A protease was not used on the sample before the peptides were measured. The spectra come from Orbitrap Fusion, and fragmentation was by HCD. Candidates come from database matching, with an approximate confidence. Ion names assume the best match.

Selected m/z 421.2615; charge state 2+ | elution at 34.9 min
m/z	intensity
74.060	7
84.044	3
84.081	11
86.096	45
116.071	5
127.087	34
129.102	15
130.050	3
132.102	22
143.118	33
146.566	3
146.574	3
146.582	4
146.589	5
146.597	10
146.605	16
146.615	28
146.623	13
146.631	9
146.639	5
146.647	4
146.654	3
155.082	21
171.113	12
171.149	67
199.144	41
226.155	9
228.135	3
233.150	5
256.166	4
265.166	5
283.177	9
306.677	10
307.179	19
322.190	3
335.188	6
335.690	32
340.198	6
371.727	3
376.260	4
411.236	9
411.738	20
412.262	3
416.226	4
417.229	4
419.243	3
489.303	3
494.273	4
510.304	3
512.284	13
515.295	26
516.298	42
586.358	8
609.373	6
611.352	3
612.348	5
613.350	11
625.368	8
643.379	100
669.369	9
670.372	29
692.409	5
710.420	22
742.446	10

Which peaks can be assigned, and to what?
643.379: y7
171.149: a2
86.096: L/I immonium
199.144: b2
710.420: b8
132.102: y1
84.081: K-NH3 immonium
742.446: y8
283.177: int GPK
625.368: y7-H2O
586.358: y6
74.060: T immonium
340.198: int GPKG
609.373: b7
233.150: y2
692.409: b8-H2O
256.166: b3
322.190: y7++
371.727: y8++
489.303: y5

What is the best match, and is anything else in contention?
#1 VVGPKGATI, probability 99%
Probably mixed in: GLGPPGRSV [z=2] - b2 171.113, b3 228.135, y5 515.295, y6 612.348, y7 669.369